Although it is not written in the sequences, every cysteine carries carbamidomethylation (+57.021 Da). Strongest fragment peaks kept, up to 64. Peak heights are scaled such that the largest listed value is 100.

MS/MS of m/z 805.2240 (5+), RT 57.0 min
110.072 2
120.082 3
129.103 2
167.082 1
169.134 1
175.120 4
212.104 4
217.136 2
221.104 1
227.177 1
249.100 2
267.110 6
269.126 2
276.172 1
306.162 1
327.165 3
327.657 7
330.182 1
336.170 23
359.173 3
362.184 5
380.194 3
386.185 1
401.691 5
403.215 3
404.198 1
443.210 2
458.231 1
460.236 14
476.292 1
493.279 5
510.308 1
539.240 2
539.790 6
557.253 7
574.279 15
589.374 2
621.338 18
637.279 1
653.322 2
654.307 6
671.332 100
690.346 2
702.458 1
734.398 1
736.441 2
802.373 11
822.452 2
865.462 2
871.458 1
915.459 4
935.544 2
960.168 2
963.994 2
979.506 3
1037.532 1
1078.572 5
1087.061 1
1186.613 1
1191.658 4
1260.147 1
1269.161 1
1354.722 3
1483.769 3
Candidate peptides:
1) HELLQPFNVLYEKEGEFVAQFKFTVLLMPNGPMR (confidence 0.99)
Mods: none; Monoisotopic mass: 4021.0634 Da; Bond coverage: 23 of 33; Organism: Homo sapiens; Order not shown by the fragments: H1-E2, P6-F7, K13-E16, A19-Q20, K22-L26
Peak annotations: 110.072 = immonium H, 120.082 = immonium F, 175.120 = y1, 212.104 = internal PN, 227.177 = internal LL, 249.100 = b2-H2O, 267.110 = b2, 269.126 = internal PNG, 276.172 = internal FK, 306.162 = y2, 327.657 = y6-NH3++, 336.170 = y6++, 359.173 = internal PFN, 362.184 = b3-H2O, 380.194 = b3, 386.185 = y3-NH3, 401.691 = y7++, 403.215 = y3, 443.210 = y4-NH3, 458.231 = y8++, 460.236 = y4, 476.292 = internal KFTV, 493.279 = b4, 539.790 = b9++, 557.253 = y5-NH3, 574.279 = y5, 621.338 = b5, 654.307 = y6-NH3, 671.332 = y6, 802.373 = y7, 865.462 = b7, 915.459 = y8, 963.994 = b16++, 979.506 = b8, 1037.532 = b17++, 1078.572 = b9, 1087.061 = b18++, 1186.613 = b20++, 1191.658 = b10, 1260.147 = b21++, 1354.722 = b11, 1483.769 = b12

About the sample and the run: The sample is from Homo sapiens. Digestion of the proteins employed trypsin. The data were collected using HCD fragmentation.